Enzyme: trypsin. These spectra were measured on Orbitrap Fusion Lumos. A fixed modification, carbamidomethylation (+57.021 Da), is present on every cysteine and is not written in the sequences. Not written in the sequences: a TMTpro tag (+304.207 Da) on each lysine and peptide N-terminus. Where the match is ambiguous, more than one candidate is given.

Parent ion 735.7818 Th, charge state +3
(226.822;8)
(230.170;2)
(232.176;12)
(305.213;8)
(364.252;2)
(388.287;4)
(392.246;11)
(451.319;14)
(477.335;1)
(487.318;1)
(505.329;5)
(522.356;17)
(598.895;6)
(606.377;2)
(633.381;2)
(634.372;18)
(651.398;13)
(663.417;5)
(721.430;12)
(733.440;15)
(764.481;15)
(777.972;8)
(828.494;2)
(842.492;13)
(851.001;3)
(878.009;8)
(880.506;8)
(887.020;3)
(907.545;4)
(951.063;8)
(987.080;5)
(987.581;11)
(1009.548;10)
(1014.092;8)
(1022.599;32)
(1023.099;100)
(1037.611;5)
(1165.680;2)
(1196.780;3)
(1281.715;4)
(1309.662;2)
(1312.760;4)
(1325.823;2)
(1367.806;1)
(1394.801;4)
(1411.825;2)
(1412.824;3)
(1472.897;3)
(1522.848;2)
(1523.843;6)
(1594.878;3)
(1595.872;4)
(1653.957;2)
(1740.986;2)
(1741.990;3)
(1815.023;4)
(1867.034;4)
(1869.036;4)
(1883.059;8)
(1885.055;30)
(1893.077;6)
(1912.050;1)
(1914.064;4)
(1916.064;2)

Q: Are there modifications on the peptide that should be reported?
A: None.

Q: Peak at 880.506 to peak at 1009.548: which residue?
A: Taking the difference yields 129.042, in agreement with glutamate (E), residue mass 129.043.

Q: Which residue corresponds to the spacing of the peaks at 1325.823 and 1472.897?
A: For a gap of 147.074, the match is phenylalanine (F), with residue mass 147.068.

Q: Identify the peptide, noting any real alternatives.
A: SLEVFEKLEAK
Estimated confidence: very strong
Other candidates: nothing close

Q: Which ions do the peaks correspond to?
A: [(305.213, "cleaved tag"), (364.252, "a1"), (392.246, "b1"), (451.319, "y1"), (477.335, "a2"), (487.318, "b2-H2O"), (505.329, "b2"), (522.356, "y2"), (598.895, "y5(2+)"), (606.377, "a3"), (633.381, "y3-H2O"), (634.372, "b3"), (651.398, "y3"), (663.417, "y6(2+)"), (721.430, "b7(2+)"), (733.440, "b4"), (764.481, "y4"), (777.972, "b8(2+)"), (842.492, "b9(2+)"), (851.001, "y9(2+)"), (878.009, "b10(2+)"), (880.506, "b5"), (907.545, "y10(2+)"), (1009.548, "b6"), (1196.780, "y5"), (1325.823, "y6"), (1472.897, "y7")]

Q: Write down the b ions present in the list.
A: b1, b2, b3, b4, b5, b6, b7, b8, b9 and b10.

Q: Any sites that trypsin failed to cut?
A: Uncut after K7; total 1.